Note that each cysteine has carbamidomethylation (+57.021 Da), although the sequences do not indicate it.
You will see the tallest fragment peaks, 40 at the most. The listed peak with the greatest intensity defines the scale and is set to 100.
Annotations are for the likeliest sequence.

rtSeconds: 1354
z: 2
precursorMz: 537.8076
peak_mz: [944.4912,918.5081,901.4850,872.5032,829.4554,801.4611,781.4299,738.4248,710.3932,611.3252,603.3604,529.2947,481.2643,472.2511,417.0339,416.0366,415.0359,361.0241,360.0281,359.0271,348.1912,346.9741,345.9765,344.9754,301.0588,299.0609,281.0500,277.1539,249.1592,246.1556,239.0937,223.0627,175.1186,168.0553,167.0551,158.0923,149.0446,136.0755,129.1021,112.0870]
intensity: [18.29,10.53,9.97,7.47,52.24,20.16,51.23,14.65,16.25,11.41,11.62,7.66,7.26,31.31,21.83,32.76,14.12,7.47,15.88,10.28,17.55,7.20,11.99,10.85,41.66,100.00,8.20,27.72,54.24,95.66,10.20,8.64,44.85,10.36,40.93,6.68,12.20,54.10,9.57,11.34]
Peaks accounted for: 175.1186 y1 +R, 246.1556 y2 +A, 472.2511 y4 +PE, 481.2643 y8++, 277.1539 b2 +LY, 348.1912 b3 +A, 603.3604 b5 +VR, 829.4554 b7 +PE, 158.0923 y1-NH3, 611.3252 y5-NH3, 710.3932 y6-NH3, 781.4299 y7-NH3, 944.4912 y8-NH3, 249.1592 a2, 801.4611 a7, 529.2947 p-NH3++, 112.0870 immonium R-NH3, 136.0755 immonium Y
Sequence: LYAVRPEAR
Probability: 99%
Modified residues: none
Formula: C48H79N15O13
Monoisotopic mass: 1073.5982 Da
Precursor error: +2.3 ppm
Share of listed intensity explained: 56%
Cleavages seen: 6 of 8
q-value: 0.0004
Neutral mass: 1073.601 Da

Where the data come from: Digestion enzyme: trypsin. Which instrument and fragmentation? Q Exactive and HCD.